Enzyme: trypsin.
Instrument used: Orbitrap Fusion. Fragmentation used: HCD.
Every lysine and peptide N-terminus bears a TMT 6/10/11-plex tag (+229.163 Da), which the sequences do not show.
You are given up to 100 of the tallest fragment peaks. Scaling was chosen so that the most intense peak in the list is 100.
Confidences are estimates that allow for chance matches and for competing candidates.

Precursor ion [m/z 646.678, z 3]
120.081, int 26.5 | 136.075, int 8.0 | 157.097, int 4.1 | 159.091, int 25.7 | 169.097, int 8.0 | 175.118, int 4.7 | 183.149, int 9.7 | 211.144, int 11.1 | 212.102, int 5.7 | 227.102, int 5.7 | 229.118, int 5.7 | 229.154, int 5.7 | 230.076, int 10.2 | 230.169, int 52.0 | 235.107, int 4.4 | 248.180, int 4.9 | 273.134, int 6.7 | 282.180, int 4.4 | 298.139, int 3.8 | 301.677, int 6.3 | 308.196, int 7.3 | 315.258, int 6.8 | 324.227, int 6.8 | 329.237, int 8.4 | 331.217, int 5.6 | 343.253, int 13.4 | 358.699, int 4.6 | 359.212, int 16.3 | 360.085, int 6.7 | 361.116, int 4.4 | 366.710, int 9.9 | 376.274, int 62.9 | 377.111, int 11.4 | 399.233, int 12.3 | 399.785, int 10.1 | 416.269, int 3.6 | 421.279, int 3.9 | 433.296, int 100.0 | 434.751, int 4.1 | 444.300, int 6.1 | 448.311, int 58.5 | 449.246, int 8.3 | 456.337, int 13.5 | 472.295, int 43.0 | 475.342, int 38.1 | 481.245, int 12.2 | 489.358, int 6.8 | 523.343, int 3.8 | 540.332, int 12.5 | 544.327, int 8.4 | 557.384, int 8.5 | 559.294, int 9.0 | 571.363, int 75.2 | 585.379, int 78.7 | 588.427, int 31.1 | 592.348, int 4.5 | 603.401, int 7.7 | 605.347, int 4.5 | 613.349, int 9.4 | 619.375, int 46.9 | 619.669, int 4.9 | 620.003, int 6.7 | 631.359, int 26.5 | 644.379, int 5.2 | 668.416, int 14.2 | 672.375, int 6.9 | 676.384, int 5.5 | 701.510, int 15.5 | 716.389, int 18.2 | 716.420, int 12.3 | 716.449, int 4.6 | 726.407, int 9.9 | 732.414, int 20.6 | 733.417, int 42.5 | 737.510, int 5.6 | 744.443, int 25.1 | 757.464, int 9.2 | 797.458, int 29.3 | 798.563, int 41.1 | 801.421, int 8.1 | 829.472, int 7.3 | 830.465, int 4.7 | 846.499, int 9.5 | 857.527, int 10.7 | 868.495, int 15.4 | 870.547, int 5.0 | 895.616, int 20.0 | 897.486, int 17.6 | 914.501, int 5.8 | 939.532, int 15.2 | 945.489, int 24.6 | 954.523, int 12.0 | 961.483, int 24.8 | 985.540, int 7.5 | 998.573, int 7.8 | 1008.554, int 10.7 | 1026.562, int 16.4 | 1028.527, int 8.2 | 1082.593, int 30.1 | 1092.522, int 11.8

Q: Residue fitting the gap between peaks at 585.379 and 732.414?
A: They sit 147.035 apart, and that matches methionine (M) with oxidation (residue mass 147.035).

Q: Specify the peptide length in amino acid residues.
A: It contains 12 residues.

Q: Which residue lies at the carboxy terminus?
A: K = lysine.

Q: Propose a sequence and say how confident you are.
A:
1) ELIM[+15.9949]NDMLNWGK | fairly confident, 90%
2) ELIMNDM[+15.9949]LNWGK | doubtful, 5%
Localization is not certain.

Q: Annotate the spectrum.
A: y1 (376.27); y2 (433.30); y3 (619.38); y4 (733.42); y5 (846.50); b1 (359.21); b2 (472.30); b3 (585.38); b4 (732.41); b6 (961.48); b7 (1092.52); y2-17 (416.27); y3-17^2+ (301.68); y4-17 (716.39); y4-17^2+ (358.70); y5-17 (829.47); b4-64 (668.42); b6-64 (897.49); b7-64 (1028.53); a1 (331.22); a2 (444.30); a3 (557.38); internal NDM (361.12); internal M[+15.9949]ND (377.11); Imm-W (159.09); intact tag (230.17)

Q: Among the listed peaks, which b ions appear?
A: b1, b2, b3, b4, b6 and b7.